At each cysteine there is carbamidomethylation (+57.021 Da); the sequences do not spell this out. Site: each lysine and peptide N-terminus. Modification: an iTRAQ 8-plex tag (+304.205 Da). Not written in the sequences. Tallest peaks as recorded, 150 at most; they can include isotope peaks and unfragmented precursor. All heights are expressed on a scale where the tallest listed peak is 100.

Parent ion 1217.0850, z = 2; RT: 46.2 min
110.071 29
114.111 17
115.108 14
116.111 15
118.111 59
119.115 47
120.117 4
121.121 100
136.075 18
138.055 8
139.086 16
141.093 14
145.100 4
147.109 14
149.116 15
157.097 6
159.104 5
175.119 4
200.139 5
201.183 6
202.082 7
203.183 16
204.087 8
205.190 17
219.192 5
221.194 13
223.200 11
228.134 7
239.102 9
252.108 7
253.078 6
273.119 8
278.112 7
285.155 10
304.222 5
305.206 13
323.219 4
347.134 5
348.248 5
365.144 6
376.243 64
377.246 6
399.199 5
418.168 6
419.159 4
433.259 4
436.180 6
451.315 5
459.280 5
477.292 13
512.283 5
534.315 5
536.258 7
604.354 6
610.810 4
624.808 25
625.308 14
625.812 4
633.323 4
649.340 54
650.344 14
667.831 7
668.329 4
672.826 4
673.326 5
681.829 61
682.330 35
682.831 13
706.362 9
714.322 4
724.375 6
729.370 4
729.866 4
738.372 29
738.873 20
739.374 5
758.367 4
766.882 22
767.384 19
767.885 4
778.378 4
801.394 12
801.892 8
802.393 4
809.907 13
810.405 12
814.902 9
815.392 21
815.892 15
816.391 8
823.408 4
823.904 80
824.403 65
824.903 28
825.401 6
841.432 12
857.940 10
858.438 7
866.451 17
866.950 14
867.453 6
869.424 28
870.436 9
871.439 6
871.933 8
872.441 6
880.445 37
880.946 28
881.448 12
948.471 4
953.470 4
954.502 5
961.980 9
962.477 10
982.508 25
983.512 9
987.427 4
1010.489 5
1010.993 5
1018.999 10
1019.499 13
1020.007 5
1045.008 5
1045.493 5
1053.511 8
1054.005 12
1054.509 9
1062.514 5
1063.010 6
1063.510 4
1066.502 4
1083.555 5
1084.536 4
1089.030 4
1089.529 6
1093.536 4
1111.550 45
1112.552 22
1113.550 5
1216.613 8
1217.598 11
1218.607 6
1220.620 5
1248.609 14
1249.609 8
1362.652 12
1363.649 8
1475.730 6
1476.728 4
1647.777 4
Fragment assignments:
239.102	y(2)
477.292	b(2)
534.315	b(3)
649.340	b(4)
706.362	b(5)
869.424	b(6)
982.508	b(7)
1111.550	b(8)
1248.609	b(9)
1362.652	b(10)
681.829	b(10)^2+
1475.730	b(11)
738.372	b(11)^2+
766.882	b(12)^2+
823.904	b(13)^2+
880.445	b(14)^2+
961.980	b(15)^2+
1018.999	b(16)^2+
1062.514	b(17)^2+
459.280	b(2)-H2O
1093.536	b(8)-H2O
672.826	b(10)-H2O^2+
729.370	b(11)-H2O^2+
758.367	b(12)-NH3^2+
814.902	b(13)-H2O^2+
815.392	b(13)-NH3^2+
871.933	b(14)-NH3^2+
953.470	b(15)-NH3^2+
1010.489	b(16)-NH3^2+
1054.005	b(17)-NH3^2+
1089.030	b(18)-H2O^2+
841.432	a(6)
1083.555	a(8)
1220.620	a(9)
200.139	int NL-CO
202.082	int NS
228.134	int NL
252.108	int HN
273.119	int NSA
278.112	int YN
285.155	int NLG
347.134	int YNS-H2O
365.144	int YNS
399.199	int NLGN
436.180	int YNSA
110.071	immonium H
136.075	immonium Y
114.111	reporter ion
115.108	reporter ion
116.111	reporter ion
118.111	reporter ion
119.115	reporter ion
120.117	reporter ion
121.121	reporter ion
650.344	b(4) iso1
673.326	b(10)-H2O^2+ iso1
682.330	b(10)^2+ iso1
682.831	b(10)^2+ iso2
729.866	b(11)-H2O^2+ iso1
738.873	b(11)^2+ iso1
739.374	b(11)^2+ iso2
767.384	b(12)^2+ iso1
767.885	b(12)^2+ iso2
815.892	b(13)-NH3^2+ iso1
816.391	b(13)-NH3^2+ iso2
824.403	b(13)^2+ iso1
824.903	b(13)^2+ iso2
825.401	b(13)^2+ iso3
872.441	b(14)-NH3^2+ iso1
880.946	b(14)^2+ iso1
881.448	b(14)^2+ iso2
962.477	b(15)^2+ iso1
983.512	b(7) iso1
1010.993	b(16)-NH3^2+ iso1
1019.499	b(16)^2+ iso1
1020.007	b(16)^2+ iso2
1054.509	b(17)-NH3^2+ iso1
1063.010	b(17)^2+ iso1
1063.510	b(17)^2+ iso2
1089.529	b(18)-H2O^2+ iso1
1112.552	b(8) iso1
1113.550	b(8) iso2
1249.609	b(9) iso1
1363.649	b(10) iso1
1476.728	b(11) iso1
Peptide: ATGDGYLEHNLGNIYNSAYG, confident
Mods: only the fixed ones | Chemical formula: C100[13C]7H157N28[15N]O36 | Monoisotopic mass: 2432.1551 Da | Matched intensity: 71% | Bonds covered: 17 of 19 | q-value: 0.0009 | From protein: Protein containing Polysaccharide lyase family 8, central (C7M84_023750, A0A423U2Y7) | Residues: 105-124

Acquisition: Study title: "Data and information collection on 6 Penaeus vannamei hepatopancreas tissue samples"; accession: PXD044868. The sample was taken from Penaeus vannamei. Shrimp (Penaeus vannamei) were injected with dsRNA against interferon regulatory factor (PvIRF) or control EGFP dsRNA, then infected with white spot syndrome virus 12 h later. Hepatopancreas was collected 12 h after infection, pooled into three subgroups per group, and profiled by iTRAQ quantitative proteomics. Recorded for this sample: material: hepatopancreas; treatment: white spot syndrome virus infection; time: 12 h post infection. The digestion used trypsin. The instrument in this experiment was Q Exactive HF.